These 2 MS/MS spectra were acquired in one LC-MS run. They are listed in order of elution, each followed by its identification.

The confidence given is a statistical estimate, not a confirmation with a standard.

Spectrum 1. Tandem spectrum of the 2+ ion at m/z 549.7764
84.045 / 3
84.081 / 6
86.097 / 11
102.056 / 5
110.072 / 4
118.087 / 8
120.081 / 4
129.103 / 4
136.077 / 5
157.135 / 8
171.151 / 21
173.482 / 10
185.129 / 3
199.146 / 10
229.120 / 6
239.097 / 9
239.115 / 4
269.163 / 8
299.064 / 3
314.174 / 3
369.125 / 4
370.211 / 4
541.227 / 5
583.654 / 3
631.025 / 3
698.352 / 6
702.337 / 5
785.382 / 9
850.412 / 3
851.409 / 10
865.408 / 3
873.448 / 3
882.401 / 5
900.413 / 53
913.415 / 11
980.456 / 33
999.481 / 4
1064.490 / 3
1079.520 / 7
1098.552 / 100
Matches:
#1 VVDSGDGVTHI	confident
Annotation: parent+ = 1098.552, y9+ = 900.413, a2+ = 171.151, L/I immonium = 86.097, b2+ = 199.146, y8+ = 785.382, y2+ = 269.163, y7+ = 698.352, y9-H2O+ = 882.401, H immonium = 110.072, y3+ = 370.211, y10+ = 999.481, b3+ = 314.174

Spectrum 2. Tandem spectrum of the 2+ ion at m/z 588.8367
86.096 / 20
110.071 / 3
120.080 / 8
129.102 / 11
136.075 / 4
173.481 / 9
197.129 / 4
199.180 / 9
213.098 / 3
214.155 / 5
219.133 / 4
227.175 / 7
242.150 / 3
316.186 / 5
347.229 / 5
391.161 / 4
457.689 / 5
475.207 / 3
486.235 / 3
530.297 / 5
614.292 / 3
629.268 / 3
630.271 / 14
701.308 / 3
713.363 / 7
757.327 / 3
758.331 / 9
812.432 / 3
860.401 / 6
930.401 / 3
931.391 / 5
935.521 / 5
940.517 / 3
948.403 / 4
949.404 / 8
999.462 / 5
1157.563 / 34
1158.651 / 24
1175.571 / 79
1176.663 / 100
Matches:
#1 QLFDQVVKTV	probable
Annotation: parent+ = 1176.663, L/I immonium = 86.096, F immonium = 120.080, b6-H2O+ = 713.363, y8+ = 935.521, y3+ = 347.229, b9++ = 530.297, a2+ = 214.155, y2+ = 219.133, b2+ = 242.150, b8-H2O+ = 940.517, b7-H2O+ = 812.432, b5-H2O+ = 614.292, b4-H2O+ = 486.235

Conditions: The sample was obtained from Homo sapiens. The sample: run type: fraction series; strain: SK-N-MC expressing HLA-A*02:01; material: cells; health: Ewing sarcoma; treatment: untreated; extract: HLA class I peptides (bb7.2 immunoprecipitation); fraction: 3. Take into account that no protease digestion was applied to these peptides. Acquisition instrument: Orbitrap Fusion.